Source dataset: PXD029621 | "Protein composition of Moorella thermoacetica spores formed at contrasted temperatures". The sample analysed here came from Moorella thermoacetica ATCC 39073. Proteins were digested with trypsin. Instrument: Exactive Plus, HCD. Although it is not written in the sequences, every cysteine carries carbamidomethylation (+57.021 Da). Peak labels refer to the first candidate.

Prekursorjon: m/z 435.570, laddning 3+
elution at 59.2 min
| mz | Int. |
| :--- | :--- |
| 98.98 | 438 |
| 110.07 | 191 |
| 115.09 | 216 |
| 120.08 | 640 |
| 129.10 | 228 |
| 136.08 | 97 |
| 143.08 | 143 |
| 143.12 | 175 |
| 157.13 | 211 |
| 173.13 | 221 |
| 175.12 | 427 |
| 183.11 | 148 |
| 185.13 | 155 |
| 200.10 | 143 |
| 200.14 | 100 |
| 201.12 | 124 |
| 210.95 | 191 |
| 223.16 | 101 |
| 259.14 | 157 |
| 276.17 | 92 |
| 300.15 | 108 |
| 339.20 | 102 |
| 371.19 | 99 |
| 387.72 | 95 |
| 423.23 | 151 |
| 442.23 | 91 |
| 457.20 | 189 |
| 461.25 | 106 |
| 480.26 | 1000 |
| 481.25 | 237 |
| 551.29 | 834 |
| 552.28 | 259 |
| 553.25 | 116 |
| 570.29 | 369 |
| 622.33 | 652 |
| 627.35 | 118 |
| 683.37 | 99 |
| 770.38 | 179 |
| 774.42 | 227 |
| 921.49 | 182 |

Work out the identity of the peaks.
480.26 (y4+), 551.29 (y5+), 622.33 (y6+), 120.08 (Imm-F), 175.12 (y1+), 570.29 (b6+), 552.28 (b6-H2O+), 115.09 (int. AA-CO), 157.13 (int. AI-CO), 259.14 (y2-NH3+), 185.13 (int. AI), 423.23 (y3+), 143.08 (int. AA), 200.10 (b2+), 553.25 (b6-NH3+), 300.15 (int. AID), 683.37 (b7+), 371.19 (int. AAID), 276.17 (y2+)

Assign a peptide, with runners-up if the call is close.
QAAIDALAAGFTR 0.99

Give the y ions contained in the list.
y1, y2, y3, y4, y5 and y6.

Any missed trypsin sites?
None.

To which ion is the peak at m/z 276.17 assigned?
m/z 276.17 is y2+: the last 2 residues (TR), charge 1+.